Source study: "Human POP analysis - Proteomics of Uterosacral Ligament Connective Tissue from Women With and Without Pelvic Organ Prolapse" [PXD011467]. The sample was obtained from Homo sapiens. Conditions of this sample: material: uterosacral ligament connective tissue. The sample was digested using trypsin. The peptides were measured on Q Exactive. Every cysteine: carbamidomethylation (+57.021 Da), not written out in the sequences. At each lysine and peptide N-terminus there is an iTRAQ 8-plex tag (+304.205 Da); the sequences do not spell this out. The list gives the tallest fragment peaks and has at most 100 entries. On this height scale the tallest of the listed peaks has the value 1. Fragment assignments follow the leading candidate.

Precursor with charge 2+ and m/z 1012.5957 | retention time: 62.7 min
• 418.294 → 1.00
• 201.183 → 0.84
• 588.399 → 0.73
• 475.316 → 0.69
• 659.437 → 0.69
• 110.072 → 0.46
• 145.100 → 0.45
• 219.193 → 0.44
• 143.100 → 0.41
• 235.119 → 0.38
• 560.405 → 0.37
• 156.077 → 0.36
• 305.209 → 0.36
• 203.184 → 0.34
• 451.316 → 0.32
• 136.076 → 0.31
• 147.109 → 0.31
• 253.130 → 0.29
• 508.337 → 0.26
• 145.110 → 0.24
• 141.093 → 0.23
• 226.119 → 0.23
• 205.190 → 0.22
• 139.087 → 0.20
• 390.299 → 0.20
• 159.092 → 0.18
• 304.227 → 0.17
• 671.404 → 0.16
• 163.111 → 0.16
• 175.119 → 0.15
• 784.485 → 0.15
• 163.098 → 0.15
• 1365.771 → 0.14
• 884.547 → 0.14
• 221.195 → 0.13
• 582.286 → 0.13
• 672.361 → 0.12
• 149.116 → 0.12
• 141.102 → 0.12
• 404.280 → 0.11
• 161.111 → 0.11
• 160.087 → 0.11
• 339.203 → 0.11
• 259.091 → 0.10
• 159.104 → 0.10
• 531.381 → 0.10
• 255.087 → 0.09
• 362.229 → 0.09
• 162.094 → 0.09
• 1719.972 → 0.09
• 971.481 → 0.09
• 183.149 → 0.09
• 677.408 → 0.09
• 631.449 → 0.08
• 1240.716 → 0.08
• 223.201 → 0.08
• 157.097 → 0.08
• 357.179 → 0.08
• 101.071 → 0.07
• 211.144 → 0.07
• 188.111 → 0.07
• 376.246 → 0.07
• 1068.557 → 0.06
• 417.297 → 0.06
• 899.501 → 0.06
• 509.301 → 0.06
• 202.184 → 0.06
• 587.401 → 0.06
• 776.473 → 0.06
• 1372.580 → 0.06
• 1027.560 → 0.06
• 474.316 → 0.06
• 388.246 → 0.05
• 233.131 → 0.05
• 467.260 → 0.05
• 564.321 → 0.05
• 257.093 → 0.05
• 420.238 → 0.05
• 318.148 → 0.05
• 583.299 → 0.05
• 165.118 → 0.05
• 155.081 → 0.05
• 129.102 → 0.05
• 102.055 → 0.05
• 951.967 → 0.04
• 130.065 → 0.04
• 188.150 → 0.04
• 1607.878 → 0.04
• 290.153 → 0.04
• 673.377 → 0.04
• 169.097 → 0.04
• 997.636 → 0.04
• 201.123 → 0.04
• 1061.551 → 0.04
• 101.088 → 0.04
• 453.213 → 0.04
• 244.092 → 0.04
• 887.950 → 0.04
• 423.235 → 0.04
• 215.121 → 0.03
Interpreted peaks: 451.316: y1; 508.337: y2; 671.404: y3; 784.485: y4; 1027.560: y6; 1365.771: y9; 418.294: b1; 475.316: b2; 588.399: b3; 659.437: b4; 884.547: b6; 997.636: b7; 1240.716: b9; 390.299: a1; 560.405: a3; 339.203: PQI internal; 467.260: PQIQ internal; 582.286: PQIQD internal; 101.071: Q immonium; 136.076: Y immonium; 305.209: intact tag
Peptide: LGLAPQIQDLYGK
How sure: 99%
Calculated monoisotopic mass: 2023.1927 Da
Share of listed intensity explained: 37%
Bonds covered: 10 of 12
Observed mass: 2023.177 Da
Residues the ladder does not order: P5-Q6, Q8-D9